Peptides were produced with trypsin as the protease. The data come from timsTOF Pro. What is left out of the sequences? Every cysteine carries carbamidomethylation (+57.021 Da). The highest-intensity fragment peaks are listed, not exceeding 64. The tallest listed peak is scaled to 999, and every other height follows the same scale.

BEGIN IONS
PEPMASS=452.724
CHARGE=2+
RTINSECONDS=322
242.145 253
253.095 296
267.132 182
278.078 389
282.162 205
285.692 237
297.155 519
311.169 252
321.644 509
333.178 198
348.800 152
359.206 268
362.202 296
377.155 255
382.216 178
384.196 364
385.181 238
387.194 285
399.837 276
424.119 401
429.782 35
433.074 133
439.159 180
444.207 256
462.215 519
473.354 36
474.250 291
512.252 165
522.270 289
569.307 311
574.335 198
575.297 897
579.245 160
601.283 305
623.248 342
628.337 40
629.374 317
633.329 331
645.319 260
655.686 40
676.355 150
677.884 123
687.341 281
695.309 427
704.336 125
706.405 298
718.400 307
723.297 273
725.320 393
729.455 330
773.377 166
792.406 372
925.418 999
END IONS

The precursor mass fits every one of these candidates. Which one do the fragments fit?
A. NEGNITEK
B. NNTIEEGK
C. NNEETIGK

Answer B: NNTIEEGK. The b and y ion matches total 0 for A, 4 for B and 1 for C.

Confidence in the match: confident
Explained peaks:
- 575.297: y5+
- 462.215: y4+
- 387.194: y7-NH3++
- 444.207: precursor-NH3++
- 333.178: y3+
- 773.377: y7-NH3+
- 676.355: y6+